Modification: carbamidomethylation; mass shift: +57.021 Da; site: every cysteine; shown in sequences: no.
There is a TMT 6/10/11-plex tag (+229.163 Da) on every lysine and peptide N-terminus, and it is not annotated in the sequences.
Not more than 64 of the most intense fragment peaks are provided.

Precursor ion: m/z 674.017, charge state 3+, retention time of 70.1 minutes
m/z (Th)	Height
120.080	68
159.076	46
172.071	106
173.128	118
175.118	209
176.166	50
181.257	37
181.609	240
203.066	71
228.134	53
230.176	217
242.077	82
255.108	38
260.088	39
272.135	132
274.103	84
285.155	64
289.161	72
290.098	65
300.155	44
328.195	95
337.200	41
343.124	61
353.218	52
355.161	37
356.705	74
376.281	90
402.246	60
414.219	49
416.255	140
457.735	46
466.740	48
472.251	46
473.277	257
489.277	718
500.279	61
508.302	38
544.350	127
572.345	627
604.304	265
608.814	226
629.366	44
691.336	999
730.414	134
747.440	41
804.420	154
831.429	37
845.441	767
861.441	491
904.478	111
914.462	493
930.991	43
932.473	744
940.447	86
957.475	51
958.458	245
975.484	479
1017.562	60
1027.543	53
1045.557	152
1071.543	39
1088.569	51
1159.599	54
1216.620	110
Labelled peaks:
ion	m/z
y6	691.336
b6	845.441
b7	932.473
y4	489.277
b3	572.345
b7-H2O	914.462
y8	861.441
y9	975.484
y5	604.304
b2	473.277
y9-NH3	958.458
y1	175.118
y7	804.420
b8	1045.557
b1	416.255
b5	730.414
y2-NH3	272.135
a3	544.350
a7	904.478
b10	1216.620
int. NG	172.071
int. TGD	274.103
int. GDS-H2O	242.077
y2	289.161
int. DS	203.066
int. SDS	290.098
int. LNG	285.155
a8	1017.562
y3	402.246
b9	1159.599
b8-H2O	1027.543
int. LN	228.134
y10	1088.569
y9-H2O	957.475
int. TG	159.076
y4-NH3	472.251
y10-NH3	1071.543
int. GDS	260.088
Likeliest peptide: WGVTGDSLNGLSDSLNR
How sure: almost certain
PTMs: only the fixed ones
Molecular formula: C83[13C]4H139N24[15N]O30
Monoisotopic mass: 2019.0224 Da
Backbone bonds with an ion: 15 of 16
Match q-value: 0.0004
Source protein: Pyruvate dehydrogenase [ubiquinone] (poxB, P07003)
Residues: 22-38
Organism: Escherichia coli
Measured neutral mass: 2019.029 Da
Specificity: one end was not made by the enzyme
Stretches of unproven order: T4-G5

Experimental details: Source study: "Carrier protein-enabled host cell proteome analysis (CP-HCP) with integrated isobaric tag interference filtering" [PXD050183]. Organism of origin: Escherichia coli. Sample conditions: strain: DH5-alpha; material: cell lysate digest; medium: LB broth. Proteolysis was carried out with trypsin. For these measurements the instrument was Orbitrap Fusion and fragmentation was done by HCD.